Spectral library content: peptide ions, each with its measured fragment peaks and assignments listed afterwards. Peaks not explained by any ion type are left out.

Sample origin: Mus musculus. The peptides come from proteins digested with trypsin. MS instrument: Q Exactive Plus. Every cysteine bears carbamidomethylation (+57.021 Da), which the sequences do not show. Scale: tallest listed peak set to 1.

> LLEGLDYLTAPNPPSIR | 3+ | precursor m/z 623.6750
136.075=0.20 (imm. Y)
175.118=0.09 (y1)
184.105=0.05 (int(PN-CO))
187.143=0.11 (int(LT-CO))
199.180=0.33 (a2)
212.102=0.38 (int(PN))
215.138=0.09 (int(LT))
227.174=0.11 (b2)
228.134=0.30 (y4-NH3^2+)
243.132=0.06 (int(LE))
282.143=0.06 (int(PPS))
285.173=0.32 (y5^2+)
288.202=0.11 (y2)
300.154=0.07 (int(LEG))
390.721=0.19 (y7^2+)
472.286=0.31 (y4)
552.314=0.06 (y5-NH3)
569.341=1.00 (y5)
683.379=0.09 (y6)
780.430=0.86 (y7)
804.411=0.06 (b7)
851.466=0.08 (y8)
Match probability: 0.99

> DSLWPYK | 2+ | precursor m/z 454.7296
70.066=0.11 (imm. P)
84.081=0.06 (imm. K-NH3)
86.097=1.00 (imm. L/I)
88.040=0.17 (a1)
129.102=0.12 (y1-H2O)
130.086=0.11 (y1-NH3)
136.076=0.07 (imm. Y)
147.112=0.25 (y1)
159.091=0.49 (imm. W)
175.071=0.43 (a2)
185.056=0.05 (b2-H2O)
203.065=0.22 (b2)
233.128=0.21 (int(PY-CO))
256.144=0.03 (int(WP-CO))
261.123=0.19 (int(PY))
272.174=0.04 (int(LW-CO))
284.139=0.06 (int(WP))
288.644=0.02 (y4-NH3^2+)
292.166=0.02 (y2-H2O)
298.139=0.14 (b3-H2O)
300.171=0.07 (int(LW))
310.175=0.25 (y2)
389.219=0.01 (y3-H2O)
407.228=0.92 (y3)
447.204=0.07 (int(WPY))
575.297=0.06 (y4-H2O)
576.282=0.07 (y4-NH3)
593.306=0.40 (y4)
706.389=0.08 (y5)
Match probability: 0.99

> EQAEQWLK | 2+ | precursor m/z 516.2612
84.045=0.45 (imm. E-H2O)
84.081=0.68 (imm. K-NH3)
86.097=1.00 (imm. L/I)
101.071=0.29 (imm. Q)
102.055=0.31 (a1)
129.102=0.57 (y1-H2O)
130.086=0.27 (y1-NH3)
147.112=0.35 (y1)
240.097=0.21 (b2-H2O)
241.079=0.06 (b2-NH3)
258.108=0.07 (b2)
260.196=0.09 (y2)
311.135=0.07 (b3-H2O)
329.145=0.09 (b3)
446.273=0.06 (y3)
507.755=0.08 (precursor-NH3^2+)
557.300=0.08 (y4-NH3)
574.334=0.04 (y4)
703.377=0.04 (y5)
774.404=0.10 (y6)
Match probability: 0.99

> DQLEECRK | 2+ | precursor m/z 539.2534
84.045=0.22 (imm. E-H2O)
84.081=0.56 (imm. K-NH3)
86.097=0.47 (imm. L/I)
88.040=0.14 (a1)
101.071=0.05 (imm. Q)
102.055=0.23 (imm. E)
129.102=0.70 (y1-H2O)
130.086=0.13 (y1-NH3)
147.113=0.22 (y1)
216.098=0.11 (a2)
226.083=0.11 (b2-H2O)
227.067=0.23 (b2-NH3)
244.093=1.00 (b2)
352.162=0.04 (y5-H2O^2+)
357.176=0.12 (b3)
417.710=0.26 (y6^2+)
463.243=0.22 (y3)
472.735=0.15 (y7-H2O^2+)
473.229=0.44 (y7-NH3^2+)
500.234=0.06 (int(QLEE))
530.250=0.06 (precursor-H2O^2+)
530.734=0.07 (precursor-NH3^2+)
592.286=0.37 (y4)
703.327=0.24 (y5-H2O)
721.328=0.55 (y5)
834.415=0.63 (y6)
Match probability: 0.99

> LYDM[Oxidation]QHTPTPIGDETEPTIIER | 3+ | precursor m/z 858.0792
183.149=0.25 (int(PI-CO))
199.107=0.04 (int(TP))
211.143=0.09 (int(PI))
249.159=0.17 (a2)
304.161=0.04 (y2)
364.718=0.13 (y6^2+)
383.191=0.14 (int(PIGD))
403.146=0.05 (int(GDET))
417.245=0.10 (y3)
512.234=0.05 (int(PIGDE))
530.330=0.07 (y4)
543.245=0.05 (b9-H2O^2+)
552.245=0.04 (b9^2+)
631.379=0.07 (y5)
728.428=1.00 (y6)
735.378=0.10 (y13^2+)
841.382=0.08 (b7-CH4SO)
887.374=0.05 (b7-H2O)
905.382=0.19 (b7)
958.520=0.34 (y8)
1039.480=0.05 (b9-CH4SO)
1069.550=0.07 (y9-H2O)
1085.470=0.14 (b9-H2O)
1087.563=0.17 (y9)
1103.480=0.23 (b9)
1148.548=0.05 (y20^2+)
1202.585=0.15 (y10)
1241.608=0.06 (y11-H2O)
1259.609=0.60 (y11)
1313.623=0.05 (b11)
1372.679=0.07 (y12)
1469.760=0.07 (y13)
1667.856=0.05 (y15)
Match probability: 0.99

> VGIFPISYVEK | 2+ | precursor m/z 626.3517
120.081=0.38 (imm. F)
129.102=0.12 (a2)
130.086=0.07 (y1-NH3)
136.075=0.12 (imm. Y)
147.112=0.12 (y1)
157.097=0.09 (b2)
183.149=0.15 (int(PI-CO))
211.144=0.12 (int(PI))
233.164=0.10 (int(IF-CO))
242.186=0.05 (a3)
245.128=0.05 (int(FP))
251.102=0.20 (int(SY))
258.145=0.05 (y2-H2O)
261.159=0.05 (int(IF))
270.180=0.39 (b3)
276.156=0.07 (y2)
298.176=0.06 (int(PIS))
318.181=0.05 (int(GIF))
350.170=0.04 (int(SYV))
358.211=0.06 (int(IFP))
375.221=0.08 (y3)
418.231=0.36 (y7^2+)
461.235=0.12 (int(PISY))
491.764=0.11 (y8^2+)
538.289=0.08 (y4)
560.303=0.13 (int(PISYV))
689.351=0.10 (int(PISYVE))
738.402=0.11 (y6)
835.454=1.00 (y7)
982.519=0.31 (y8)
1152.629=0.09 (y10)
Match probability: 0.99